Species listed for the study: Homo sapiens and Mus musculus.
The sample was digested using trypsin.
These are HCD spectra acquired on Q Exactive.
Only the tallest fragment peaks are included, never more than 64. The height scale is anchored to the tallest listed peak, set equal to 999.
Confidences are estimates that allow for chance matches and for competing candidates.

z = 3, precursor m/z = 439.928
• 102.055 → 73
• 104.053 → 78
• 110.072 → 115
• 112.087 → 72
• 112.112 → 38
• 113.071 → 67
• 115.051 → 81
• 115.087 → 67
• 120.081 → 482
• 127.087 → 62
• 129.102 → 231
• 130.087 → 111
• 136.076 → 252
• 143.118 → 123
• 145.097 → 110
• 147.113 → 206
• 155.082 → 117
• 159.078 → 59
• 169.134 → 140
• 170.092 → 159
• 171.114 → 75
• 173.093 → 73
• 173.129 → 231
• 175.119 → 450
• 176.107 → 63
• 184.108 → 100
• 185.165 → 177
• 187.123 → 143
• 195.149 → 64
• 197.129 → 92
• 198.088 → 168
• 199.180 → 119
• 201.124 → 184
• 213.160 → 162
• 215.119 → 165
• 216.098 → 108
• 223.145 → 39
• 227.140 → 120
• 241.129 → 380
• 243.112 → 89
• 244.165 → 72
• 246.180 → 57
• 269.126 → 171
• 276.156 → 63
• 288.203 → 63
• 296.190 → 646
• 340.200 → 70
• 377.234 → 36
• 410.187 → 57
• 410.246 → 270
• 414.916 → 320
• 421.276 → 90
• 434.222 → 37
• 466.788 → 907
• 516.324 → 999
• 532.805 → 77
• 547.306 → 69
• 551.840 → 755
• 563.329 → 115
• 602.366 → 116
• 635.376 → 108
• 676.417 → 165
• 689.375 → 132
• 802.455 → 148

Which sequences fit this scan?
GGTAVILDIFRR
Probability: 0.99

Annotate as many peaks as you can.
{"516.32": "y8 2+", "466.79": "y7 2+", "551.84": "y9 2+", "296.19": "y4 2+", "120.08": "immonium F", "175.12": "y1", "410.25": "y6 2+", "185.17": "internal-VI-CO", "269.13": "b4-H2O", "198.09": "b3-H2O", "213.16": "internal-VI", "802.46": "y6-NH3", "689.38": "y5-NH3", "143.12": "internal-AV-CO", "155.08": "internal-TA-H2O", "602.37": "y10 2+", "563.33": "b11-H2O 2+", "145.10": "internal-TA-CO", "216.10": "b3", "115.05": "b2", "171.11": "internal-AV", "173.09": "internal-TA", "112.09": "immonium R-NH3", "159.08": "internal-GT"}